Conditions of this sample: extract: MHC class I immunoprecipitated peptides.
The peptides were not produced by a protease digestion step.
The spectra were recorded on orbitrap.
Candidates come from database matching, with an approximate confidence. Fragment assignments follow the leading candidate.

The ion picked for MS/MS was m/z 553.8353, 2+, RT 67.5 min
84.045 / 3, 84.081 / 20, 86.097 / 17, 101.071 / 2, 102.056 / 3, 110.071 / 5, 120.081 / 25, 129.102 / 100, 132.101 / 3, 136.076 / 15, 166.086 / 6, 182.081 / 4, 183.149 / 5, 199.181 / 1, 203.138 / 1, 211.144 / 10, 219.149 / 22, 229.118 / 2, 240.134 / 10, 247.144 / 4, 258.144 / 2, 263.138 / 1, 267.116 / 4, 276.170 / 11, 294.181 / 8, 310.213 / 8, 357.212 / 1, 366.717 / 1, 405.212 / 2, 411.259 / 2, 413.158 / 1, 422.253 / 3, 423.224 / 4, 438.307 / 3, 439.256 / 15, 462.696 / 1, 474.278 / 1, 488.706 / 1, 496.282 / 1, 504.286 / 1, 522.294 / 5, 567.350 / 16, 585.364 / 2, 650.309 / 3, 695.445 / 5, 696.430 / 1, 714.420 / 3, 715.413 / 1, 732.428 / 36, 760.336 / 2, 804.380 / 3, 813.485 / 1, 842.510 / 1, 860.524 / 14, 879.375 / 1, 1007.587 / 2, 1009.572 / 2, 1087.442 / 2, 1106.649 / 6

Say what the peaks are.
immonium E-H2O = 84.045, immonium K-NH3 = 84.081, immonium L/I = 86.097, immonium E = 102.056, immonium F = 120.081, y1 = 166.086, a2 = 219.149, b2 = 247.144, y2-H2O = 276.170, y2 = 294.181, PIV internal = 310.213, VEK internal = 357.212, y6(2+) = 366.717, y3-H2O = 405.212, y7-NH3(2+) = 422.253, y3 = 423.224, KPIV internal = 438.307, PIVE internal = 439.256, y4-H2O = 504.286, y4 = 522.294, PIVEK internal = 567.350, y6-H2O = 714.420, y6 = 732.428, b7 = 813.485, y7-H2O = 842.510, y7 = 860.524, y8 = 1007.587

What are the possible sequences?
VFKPIVEKF
Conf.: 99%
Other contenders: -

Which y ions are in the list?
y1, y2, y3, y4, y6, y7 and y8.